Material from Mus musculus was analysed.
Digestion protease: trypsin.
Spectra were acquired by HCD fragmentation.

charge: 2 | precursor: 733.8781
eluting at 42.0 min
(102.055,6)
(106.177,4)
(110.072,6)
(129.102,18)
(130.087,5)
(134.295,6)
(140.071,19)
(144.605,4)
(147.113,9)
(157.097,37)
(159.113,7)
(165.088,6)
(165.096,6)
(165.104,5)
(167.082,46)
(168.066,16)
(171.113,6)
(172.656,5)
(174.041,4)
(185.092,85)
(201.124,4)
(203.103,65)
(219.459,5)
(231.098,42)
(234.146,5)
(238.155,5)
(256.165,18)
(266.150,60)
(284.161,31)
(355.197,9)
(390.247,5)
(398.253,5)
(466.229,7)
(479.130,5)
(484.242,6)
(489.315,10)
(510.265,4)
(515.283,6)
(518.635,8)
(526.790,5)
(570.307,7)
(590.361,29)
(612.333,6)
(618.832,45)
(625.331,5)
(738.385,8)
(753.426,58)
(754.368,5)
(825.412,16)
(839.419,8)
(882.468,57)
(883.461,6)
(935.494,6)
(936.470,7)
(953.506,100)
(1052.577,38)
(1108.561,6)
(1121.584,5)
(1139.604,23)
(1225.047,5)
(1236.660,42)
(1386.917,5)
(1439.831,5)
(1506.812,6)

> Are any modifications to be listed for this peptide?
Nope.

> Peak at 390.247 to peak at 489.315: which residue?
The gap amounts to 99.068; the matching residue is valine (V) at residue mass 99.068.

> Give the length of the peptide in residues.
13 residues.

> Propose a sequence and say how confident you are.
TEPSVAEYTVRSK
Estimated confidence: 0.99

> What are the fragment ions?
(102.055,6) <immonium E>
(106.177,4) <n/a>
(110.072,6) <n/a>
(129.102,18) <y1-H2O>
(130.087,5) <y1-NH3>
(134.295,6) <n/a>
(140.071,19) <n/a>
(144.605,4) <n/a>
(147.113,9) <y1>
(157.097,37) <int(PS-CO)>
(159.113,7) <n/a>
(165.088,6) <n/a>
(165.096,6) <n/a>
(165.104,5) <n/a>
(167.082,46) <int(PS-H2O)>
(168.066,16) <n/a>
(171.113,6) <int(VA)>
(172.656,5) <n/a>
(174.041,4) <n/a>
(185.092,85) <int(PS)>
(201.124,4) <int(TV)>
(203.103,65) <a2>
(219.459,5) <n/a>
(231.098,42) <b2>
(234.146,5) <y2>
(238.155,5) <n/a>
(256.165,18) <n/a>
(266.150,60) <int(PSV-H2O)>
(284.161,31) <int(PSV)>
(355.197,9) <int(PSVA)>
(390.247,5) <y3>
(398.253,5) <n/a>
(466.229,7) <n/a>
(479.130,5) <n/a>
(484.242,6) <int(PSVAE)>
(489.315,10) <y4>
(510.265,4) <n/a>
(515.283,6) <n/a>
(518.635,8) <n/a>
(526.790,5) <y9++>
(570.307,7) <y10++>
(590.361,29) <y5>
(612.333,6) <n/a>
(618.832,45) <y11++>
(625.331,5) <n/a>
(738.385,8) <n/a>
(753.426,58) <y6>
(754.368,5) <n/a>
(825.412,16) <n/a>
(839.419,8) <n/a>
(882.468,57) <y7>
(883.461,6) <n/a>
(935.494,6) <y8-H2O>
(936.470,7) <n/a>
(953.506,100) <y8>
(1052.577,38) <y9>
(1108.561,6) <n/a>
(1121.584,5) <n/a>
(1139.604,23) <y10>
(1225.047,5) <n/a>
(1236.660,42) <y11>
(1386.917,5) <n/a>
(1439.831,5) <n/a>
(1506.812,6) <n/a>

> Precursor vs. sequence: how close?
The error is +0.3 ppm, given a calculated m/z of 733.8779.

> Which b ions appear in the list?
b2.

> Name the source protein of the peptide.
DnaJ homolog subfamily C member 3 (Dnajc3, Q91YW3), residues 297 to 309.

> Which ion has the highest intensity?
At m/z 953.506: y8, corresponding to the last 8 residues (AEYTVRSK), charge 1+.